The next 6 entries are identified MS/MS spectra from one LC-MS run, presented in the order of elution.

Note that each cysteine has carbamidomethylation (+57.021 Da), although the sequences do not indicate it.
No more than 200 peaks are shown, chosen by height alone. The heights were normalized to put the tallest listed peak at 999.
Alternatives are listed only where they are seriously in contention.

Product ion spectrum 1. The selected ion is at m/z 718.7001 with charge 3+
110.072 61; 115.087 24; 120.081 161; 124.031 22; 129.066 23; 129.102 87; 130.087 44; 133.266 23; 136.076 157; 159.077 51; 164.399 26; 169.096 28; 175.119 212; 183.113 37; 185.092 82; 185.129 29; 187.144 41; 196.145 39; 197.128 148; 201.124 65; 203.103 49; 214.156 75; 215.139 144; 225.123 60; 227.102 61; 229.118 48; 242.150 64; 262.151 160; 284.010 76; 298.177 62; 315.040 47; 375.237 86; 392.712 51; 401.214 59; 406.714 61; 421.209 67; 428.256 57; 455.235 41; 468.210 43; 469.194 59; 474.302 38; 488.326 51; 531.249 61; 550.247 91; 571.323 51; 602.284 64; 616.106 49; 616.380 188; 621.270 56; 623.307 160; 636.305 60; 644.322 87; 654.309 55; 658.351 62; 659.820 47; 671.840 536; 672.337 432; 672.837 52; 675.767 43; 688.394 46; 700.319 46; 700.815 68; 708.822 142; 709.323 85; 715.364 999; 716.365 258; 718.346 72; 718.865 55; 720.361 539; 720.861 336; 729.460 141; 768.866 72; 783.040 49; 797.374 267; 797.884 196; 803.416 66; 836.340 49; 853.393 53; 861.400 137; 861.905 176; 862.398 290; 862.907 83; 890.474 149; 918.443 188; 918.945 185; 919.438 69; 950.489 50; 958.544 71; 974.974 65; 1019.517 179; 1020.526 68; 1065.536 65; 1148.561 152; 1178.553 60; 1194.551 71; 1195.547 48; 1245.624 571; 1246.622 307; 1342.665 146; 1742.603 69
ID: ASEKDIAPPPEECLQ[Deamidated]LLSR
Conf.: confident
Next best: none close
PTMs: deamidation on Q15
Matched intensity: 53%
Peaks accounted for: 175.12 (y1+); 262.15 (y2+); 375.24 (y3+); 488.33 (y4+); 890.47 (y7+); 1019.52 (y8+); 1148.56 (y9+); 1245.62 (y10+); 623.31 (y10++); 1342.67 (y11+); 671.84 (y11++); 720.36 (y12++); 159.08 (b2+); 531.25 (b5+); 644.32 (b6+); 715.36 (b7+); 406.71 (b8++); 455.24 (b9++); 803.42 (y14-H2O++); 169.10 (int AP); 183.11 (int LS-H2O); 185.13 (int IA); 201.12 (int LS); 227.10 (int PE); 229.12 (int DI); 421.21 (int PPPE); 550.25 (int PPPEE); 672.34 (y11++ isotope); 672.84 (y11++ 2nd isotope); 716.37 (b7+ isotope); 720.86 (y12++ isotope); 1020.53 (y8+ isotope); 1246.62 (y10+ isotope)

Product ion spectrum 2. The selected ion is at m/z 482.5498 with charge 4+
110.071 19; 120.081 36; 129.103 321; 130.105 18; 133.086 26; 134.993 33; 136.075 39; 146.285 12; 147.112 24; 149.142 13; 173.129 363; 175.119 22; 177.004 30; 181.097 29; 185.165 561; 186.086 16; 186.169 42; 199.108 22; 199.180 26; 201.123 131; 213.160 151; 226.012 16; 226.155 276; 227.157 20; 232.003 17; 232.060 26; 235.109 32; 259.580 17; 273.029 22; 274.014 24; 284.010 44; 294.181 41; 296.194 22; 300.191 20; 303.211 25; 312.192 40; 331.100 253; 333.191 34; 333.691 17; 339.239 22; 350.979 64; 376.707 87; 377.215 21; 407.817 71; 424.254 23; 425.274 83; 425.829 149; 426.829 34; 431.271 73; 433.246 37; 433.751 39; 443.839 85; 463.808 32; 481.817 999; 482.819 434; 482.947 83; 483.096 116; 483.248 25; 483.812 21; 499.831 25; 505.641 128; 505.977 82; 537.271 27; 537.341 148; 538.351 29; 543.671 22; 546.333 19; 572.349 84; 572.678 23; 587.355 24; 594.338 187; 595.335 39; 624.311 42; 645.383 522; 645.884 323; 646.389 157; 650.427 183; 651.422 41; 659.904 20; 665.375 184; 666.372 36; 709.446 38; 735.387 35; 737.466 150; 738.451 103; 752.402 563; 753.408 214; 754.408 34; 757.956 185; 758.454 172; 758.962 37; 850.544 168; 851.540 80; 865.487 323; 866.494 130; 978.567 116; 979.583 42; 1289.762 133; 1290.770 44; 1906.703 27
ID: VLSLPKPTIILSAYQRK
Conf.: confident
Next best: none close
PTMs: none
Matched intensity: 64%
Peaks accounted for: 147.11 (y1+); 303.21 (y2+); 431.27 (y3+); 594.34 (y4+); 665.38 (y5+); 333.19 (y5++); 752.40 (y6+); 376.71 (y6++); 865.49 (y7+); 433.25 (y7++); 978.57 (y8+); 546.33 (y9++); 1289.76 (y11+); 645.38 (y11++); 757.96 (y13++); 505.64 (y13+++); 572.35 (y15+++); 213.16 (b2+); 300.19 (b3+); 129.10 (y1-H2O+); 735.39 (y6-NH3+); 185.17 (a2+); 173.13 (int LS-CO); 181.10 (int PT-H2O); 199.11 (int PT); 201.12 (int LS); 226.16 (int PK); 235.11 (int AY); 294.18 (int PTI-H2O); 312.19 (int PTI); 339.24 (int LPK); 424.25 (int PKPT); 425.27 (int PTII); 537.34 (int PKPTI); 650.43 (int PKPTII); 136.08 (immonium Y); 130.11 (y1-H2O+ isotope); 186.17 (a2+ isotope); 227.16 (int PK isotope); 333.69 (y5++ isotope); 433.75 (y7++ isotope); 505.98 (y13+++ isotope); 572.68 (y15+++ isotope); 645.88 (y11++ isotope); 646.39 (y11++ 2nd isotope); 666.37 (y5+ isotope); 753.41 (y6+ isotope); 754.41 (y6+ 2nd isotope); 758.45 (y13++ isotope); 758.96 (y13++ 2nd isotope); 866.49 (y7+ isotope); 1290.77 (y11+ isotope)

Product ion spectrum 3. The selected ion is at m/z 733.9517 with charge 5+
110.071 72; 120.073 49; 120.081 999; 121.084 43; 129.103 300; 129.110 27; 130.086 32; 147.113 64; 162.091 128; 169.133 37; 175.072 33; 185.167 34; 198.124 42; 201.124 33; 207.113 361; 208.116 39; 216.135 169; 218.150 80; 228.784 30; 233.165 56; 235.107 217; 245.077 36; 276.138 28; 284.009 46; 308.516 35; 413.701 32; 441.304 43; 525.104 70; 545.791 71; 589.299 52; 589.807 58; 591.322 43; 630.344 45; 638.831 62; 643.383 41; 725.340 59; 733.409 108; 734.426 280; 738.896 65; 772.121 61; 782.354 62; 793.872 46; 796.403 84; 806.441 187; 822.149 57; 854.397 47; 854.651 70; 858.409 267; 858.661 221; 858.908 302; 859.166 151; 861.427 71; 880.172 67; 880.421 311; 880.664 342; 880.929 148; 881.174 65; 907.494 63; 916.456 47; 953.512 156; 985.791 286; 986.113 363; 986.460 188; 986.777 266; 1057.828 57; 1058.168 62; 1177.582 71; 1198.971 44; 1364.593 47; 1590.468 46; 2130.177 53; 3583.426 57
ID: FSFLSKPVDENHQQDGDEDSLVSHFYTNPIAK via the M+1 peak
Conf.: probable
Next best: none close
PTMs: none
Matched intensity: 42%
Peaks accounted for: 147.11 (y1+); 218.15 (y2+); 643.38 (y6+); 806.44 (y7+); 953.51 (y8+); 545.79 (y9++); 1177.58 (y10+); 589.30 (y10++); 638.83 (y11++); 738.90 (y13++); 796.40 (y14++); 985.79 (y26+++); 235.11 (b2+); 129.10 (y1-H2O+); 130.09 (y1-NH3+); 201.12 (y2-NH3+); 207.11 (a2+); 198.12 (int SK-H2O); 216.14 (int SK); 245.08 (int DE); 110.07 (immonium H); 120.08 (immonium F); 121.08 (immonium F isotope); 208.12 (a2+ isotope)

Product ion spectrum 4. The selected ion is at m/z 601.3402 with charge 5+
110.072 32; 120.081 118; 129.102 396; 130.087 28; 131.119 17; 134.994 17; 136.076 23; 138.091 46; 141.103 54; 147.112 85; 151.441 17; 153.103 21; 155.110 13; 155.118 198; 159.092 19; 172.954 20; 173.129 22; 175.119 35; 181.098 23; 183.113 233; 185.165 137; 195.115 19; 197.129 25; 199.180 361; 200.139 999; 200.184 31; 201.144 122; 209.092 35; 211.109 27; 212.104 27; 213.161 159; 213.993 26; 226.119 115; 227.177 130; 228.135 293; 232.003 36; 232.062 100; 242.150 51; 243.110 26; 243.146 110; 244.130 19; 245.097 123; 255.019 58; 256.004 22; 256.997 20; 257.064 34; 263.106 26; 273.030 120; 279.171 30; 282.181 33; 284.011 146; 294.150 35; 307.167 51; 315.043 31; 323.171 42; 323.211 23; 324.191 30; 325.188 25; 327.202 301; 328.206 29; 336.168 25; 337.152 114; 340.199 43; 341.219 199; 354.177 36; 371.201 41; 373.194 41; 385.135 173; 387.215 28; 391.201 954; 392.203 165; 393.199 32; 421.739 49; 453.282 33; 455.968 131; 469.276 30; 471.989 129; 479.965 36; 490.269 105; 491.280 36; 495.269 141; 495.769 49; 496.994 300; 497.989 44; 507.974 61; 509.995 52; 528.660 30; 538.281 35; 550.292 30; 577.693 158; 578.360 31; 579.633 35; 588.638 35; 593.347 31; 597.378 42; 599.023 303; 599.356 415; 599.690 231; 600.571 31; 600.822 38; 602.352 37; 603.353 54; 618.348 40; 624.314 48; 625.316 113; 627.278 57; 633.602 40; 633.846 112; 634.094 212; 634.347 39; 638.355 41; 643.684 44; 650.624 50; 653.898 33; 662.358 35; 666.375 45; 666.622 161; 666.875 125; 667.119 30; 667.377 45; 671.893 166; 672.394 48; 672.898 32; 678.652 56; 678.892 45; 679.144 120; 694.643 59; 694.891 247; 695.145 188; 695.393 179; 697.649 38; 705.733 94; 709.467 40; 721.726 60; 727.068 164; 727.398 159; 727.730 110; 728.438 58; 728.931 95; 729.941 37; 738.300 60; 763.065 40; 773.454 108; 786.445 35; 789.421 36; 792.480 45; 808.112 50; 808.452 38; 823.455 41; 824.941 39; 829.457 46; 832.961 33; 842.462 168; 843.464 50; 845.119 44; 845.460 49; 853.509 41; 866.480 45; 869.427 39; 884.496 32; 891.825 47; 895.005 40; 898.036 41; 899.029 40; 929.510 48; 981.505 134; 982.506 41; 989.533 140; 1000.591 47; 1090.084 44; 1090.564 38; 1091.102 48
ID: NLLIQNKPGDDPNKIVDKVQGLLVPM[Oxidation]K
Conf.: confident
Next best: none close
PTMs: oxidation on M26
Matched intensity: 42%
Peaks accounted for: 147.11 (y1+); 294.15 (y2+); 391.20 (y3+); 490.27 (y4+); 603.35 (y5+); 773.45 (y7+); 1000.59 (y9+); 671.89 (y12++); 728.44 (y13++); 792.48 (y14++); 528.66 (y14+++); 898.04 (y16++); 599.02 (y16+++); 1090.08 (y20++); 727.07 (y20+++); 228.14 (b2+); 341.22 (b3+); 129.10 (y1-H2O+); 130.09 (y1-NH3+); 327.20 (y3-CH4SO+); 373.19 (y3-H2O+); 884.50 (y8-NH3+); 211.11 (b2-NH3+); 323.21 (b3-H2O+); 324.19 (b3-NH3+); 200.14 (a2+); 340.20 (int NKP); 385.14 (int PGDD); 453.28 (int PNKI); 469.28 (int LIQN); 667.38 (int PNKIVD); 201.14 (a2+ isotope); 328.21 (y3-CH4SO+ isotope); 392.20 (y3+ isotope); 599.36 (y16+++ isotope); 599.69 (y16+++ 2nd isotope); 672.39 (y12++ isotope); 672.90 (y12++ 2nd isotope); 727.40 (y20+++ isotope); 727.73 (y20+++ 2nd isotope)

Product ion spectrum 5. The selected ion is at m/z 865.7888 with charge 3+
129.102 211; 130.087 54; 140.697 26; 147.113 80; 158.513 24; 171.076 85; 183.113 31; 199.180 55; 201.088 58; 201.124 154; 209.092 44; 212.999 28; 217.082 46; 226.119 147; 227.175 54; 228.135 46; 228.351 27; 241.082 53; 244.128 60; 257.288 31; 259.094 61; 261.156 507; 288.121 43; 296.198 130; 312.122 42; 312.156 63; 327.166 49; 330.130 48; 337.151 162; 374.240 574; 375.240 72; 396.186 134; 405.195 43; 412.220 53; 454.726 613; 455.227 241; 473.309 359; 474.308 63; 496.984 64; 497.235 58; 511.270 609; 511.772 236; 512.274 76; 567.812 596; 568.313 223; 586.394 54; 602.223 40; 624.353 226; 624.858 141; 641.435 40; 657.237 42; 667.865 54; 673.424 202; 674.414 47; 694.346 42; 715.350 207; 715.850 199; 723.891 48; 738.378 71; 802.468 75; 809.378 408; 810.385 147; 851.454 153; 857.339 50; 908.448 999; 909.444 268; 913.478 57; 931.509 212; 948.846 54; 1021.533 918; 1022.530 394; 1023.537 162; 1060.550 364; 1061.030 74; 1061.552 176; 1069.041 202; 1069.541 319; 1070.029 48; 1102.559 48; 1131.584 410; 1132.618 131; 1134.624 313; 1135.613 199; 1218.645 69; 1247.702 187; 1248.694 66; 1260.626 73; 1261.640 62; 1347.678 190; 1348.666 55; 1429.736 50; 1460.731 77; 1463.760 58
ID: [Acetyl]-EPQTPTNVIILSEAEEESLVLNK
Conf.: confident
Next best: none close
PTMs: acetylation on the N-terminus
Matched intensity: 29%
Peaks accounted for: 147.11 (y1+); 261.16 (y2+); 374.24 (y3+); 473.31 (y4+); 586.39 (y5+); 673.42 (y6+); 802.47 (y7+); 931.51 (y8+); 1060.55 (y9+); 1131.58 (y10+); 1260.63 (y11+); 1347.68 (y12+); 1460.73 (y13+); 1135.61 (b10+); 129.10 (y1-H2O+); 130.09 (y1-NH3+); 244.13 (y2-NH3+); 288.12 (int SEA); 327.17 (int PQT); 330.13 (int EAE); 412.22 (int PTNV); 375.24 (y3+ isotope); 474.31 (y4+ isotope); 1061.55 (y9+ isotope); 1261.64 (y11+ isotope)

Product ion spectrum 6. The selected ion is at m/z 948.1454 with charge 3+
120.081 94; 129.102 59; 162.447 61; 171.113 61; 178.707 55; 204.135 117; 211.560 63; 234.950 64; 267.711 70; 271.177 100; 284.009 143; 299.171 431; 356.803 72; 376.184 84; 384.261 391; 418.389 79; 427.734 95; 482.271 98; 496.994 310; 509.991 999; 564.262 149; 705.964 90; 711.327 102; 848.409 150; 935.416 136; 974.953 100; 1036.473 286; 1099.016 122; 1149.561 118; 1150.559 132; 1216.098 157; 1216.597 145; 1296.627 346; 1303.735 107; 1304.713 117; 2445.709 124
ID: GALGISFTFFGTSFLFITSHFTSGDGK
Conf.: probable
Next best: none close
PTMs: none
Matched intensity: 47%
Peaks accounted for: 204.14 (y2+); 376.18 (y4+); 564.26 (y6+); 711.33 (y7+); 848.41 (y8+); 935.42 (y9+); 1036.47 (y10+); 1149.56 (y11+); 1296.63 (y12+); 1099.02 (y20++); 1216.10 (y22++); 299.17 (b4+); 129.10 (y1-H2O+); 271.18 (a4+); 120.08 (immonium F); 1150.56 (y11+ isotope); 1216.60 (y22++ isotope)

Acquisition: The sample analysed here came from Homo sapiens. Protease for the digest: trypsin. Fragmentation | HCD.